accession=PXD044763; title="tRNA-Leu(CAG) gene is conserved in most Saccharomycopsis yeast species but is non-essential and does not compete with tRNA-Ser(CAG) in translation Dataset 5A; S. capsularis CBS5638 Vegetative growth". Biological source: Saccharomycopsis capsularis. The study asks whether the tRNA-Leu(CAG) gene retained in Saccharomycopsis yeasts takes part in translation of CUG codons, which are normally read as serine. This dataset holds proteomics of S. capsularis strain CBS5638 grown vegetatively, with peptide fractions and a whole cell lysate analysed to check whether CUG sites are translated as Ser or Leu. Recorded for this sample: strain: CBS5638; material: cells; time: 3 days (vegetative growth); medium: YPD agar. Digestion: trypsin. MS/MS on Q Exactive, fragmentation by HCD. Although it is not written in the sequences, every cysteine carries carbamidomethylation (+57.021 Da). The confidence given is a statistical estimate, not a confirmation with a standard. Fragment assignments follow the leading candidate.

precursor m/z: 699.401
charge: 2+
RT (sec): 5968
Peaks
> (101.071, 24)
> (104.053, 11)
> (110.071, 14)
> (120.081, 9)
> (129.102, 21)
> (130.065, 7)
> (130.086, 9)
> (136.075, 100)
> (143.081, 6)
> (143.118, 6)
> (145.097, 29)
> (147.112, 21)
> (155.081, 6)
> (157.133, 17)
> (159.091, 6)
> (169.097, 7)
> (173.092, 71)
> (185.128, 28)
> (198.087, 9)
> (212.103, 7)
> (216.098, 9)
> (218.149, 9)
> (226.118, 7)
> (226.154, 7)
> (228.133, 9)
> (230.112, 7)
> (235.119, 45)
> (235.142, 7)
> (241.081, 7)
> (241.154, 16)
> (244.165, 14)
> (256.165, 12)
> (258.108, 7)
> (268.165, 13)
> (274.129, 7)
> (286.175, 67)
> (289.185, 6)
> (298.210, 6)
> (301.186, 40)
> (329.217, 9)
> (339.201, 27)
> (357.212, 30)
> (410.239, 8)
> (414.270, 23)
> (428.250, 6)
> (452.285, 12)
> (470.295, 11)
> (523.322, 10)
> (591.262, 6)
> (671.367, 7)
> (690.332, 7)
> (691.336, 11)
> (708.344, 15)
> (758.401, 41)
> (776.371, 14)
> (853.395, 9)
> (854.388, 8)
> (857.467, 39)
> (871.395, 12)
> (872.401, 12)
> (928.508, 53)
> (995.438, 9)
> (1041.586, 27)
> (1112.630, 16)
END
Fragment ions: imm. Q at 101.071, y1-H2O at 129.102, y1-NH3 at 130.086, a2 at 145.097, y1 at 147.112, b2-H2O at 155.081, internal-AL-CO at 157.133, b2 at 173.092, internal-AL at 185.128, internal-SQ-H2O at 198.087, internal-SQ at 216.098, y2-H2O at 226.154, internal-QE-CO at 230.112, y2 at 244.165, internal-ALA at 256.165, internal-QE at 258.108, b3-H2O at 268.165, b3 at 286.175, internal-LAL at 298.210, y3 at 301.186, a4 at 329.217, b4-H2O at 339.201, b4 at 357.212, y4 at 414.270, b5-H2O at 452.285, b5 at 470.295, b6-H2O at 523.322, y6 at 671.367, y7 at 758.401, y8 at 857.467, y9 at 928.508, y10 at 1041.586, y11 at 1112.630
Ranked matches: {"TALALAVSQELGPK": "confident"}
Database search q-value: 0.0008
From protein: RuvB-like helicase (DASC09_033060, A0AAV5QMP4)